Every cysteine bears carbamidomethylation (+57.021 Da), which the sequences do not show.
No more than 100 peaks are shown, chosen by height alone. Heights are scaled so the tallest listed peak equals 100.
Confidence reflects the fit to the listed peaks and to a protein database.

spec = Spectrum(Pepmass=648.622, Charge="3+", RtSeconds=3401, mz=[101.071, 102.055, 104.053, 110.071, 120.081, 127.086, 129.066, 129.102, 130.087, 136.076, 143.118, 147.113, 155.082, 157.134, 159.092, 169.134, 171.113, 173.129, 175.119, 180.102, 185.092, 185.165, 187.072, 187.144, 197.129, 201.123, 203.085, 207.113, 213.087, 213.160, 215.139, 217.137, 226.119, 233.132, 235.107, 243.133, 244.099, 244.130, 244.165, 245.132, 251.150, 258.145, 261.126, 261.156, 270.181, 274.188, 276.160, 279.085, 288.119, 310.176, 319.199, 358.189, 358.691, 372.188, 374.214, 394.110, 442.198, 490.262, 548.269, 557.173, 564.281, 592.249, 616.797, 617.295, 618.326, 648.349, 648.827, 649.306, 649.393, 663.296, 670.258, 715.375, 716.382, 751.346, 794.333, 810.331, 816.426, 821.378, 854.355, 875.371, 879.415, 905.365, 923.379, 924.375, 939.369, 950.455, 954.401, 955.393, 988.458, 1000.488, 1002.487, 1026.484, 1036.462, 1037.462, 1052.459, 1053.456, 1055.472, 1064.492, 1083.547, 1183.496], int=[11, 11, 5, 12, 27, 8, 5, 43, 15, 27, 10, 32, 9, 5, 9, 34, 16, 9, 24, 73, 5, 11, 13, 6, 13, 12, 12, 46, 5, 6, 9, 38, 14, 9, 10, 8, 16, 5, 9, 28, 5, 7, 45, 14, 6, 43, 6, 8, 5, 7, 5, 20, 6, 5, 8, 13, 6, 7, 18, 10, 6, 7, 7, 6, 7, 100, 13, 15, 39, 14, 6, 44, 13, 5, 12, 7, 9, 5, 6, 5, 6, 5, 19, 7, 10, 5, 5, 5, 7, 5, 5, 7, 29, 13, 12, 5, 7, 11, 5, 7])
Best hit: MM(ox)DYLQGSGETPQTDVR - 0.60 or M(ox)MDYLQGSGETPQTDVR - 0.40
Positional isomers that this scan does not fully resolve.
Protein: Neutral alpha-glucosidase AB (GANAB, Q14697); Species: Homo sapiens
Peak identities, taking the likeliest candidate: 101.07 (imm(Q)) | 102.06 (imm(E)) | 104.05 (imm(M)) | 136.08 (imm(Y)) | 175.12 (y1) | 274.19 (y2) | 279.09 (b2) | 358.19 (y6++) | 358.69 (y6++ iso1) | 372.19 (y3-NH3) | 394.11 (b3) | 490.26 (y4) | 557.17 (b4) | 618.33 (y5) | 670.26 (b5) | 715.38 (y6) | 716.38 (y6 iso1) | 816.43 (y7) | 1002.49 (y9)
Probably co-isolated: LM(ox)IEMDGTENK, 2+, precursor 648.79. Ions: 147.11 (y1) | 261.13 (b2) | 261.16 (y2) | 374.21 (b3) | 548.27 (y5) | 663.30 (y6) | 794.33 (y7) | 923.38 (y8) | 1036.46 (y9) | 1183.50 (y10)

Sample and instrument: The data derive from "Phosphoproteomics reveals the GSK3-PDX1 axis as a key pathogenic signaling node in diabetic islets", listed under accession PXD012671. Organisms in this study: Homo sapiens and Mus musculus. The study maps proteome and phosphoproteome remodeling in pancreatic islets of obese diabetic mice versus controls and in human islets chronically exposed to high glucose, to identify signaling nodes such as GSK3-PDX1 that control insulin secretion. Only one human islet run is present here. Sample conditions: material: pancreatic islets. Peptides were produced with trypsin as the protease. Recorded with HCD fragmentation (instrument: Q Exactive).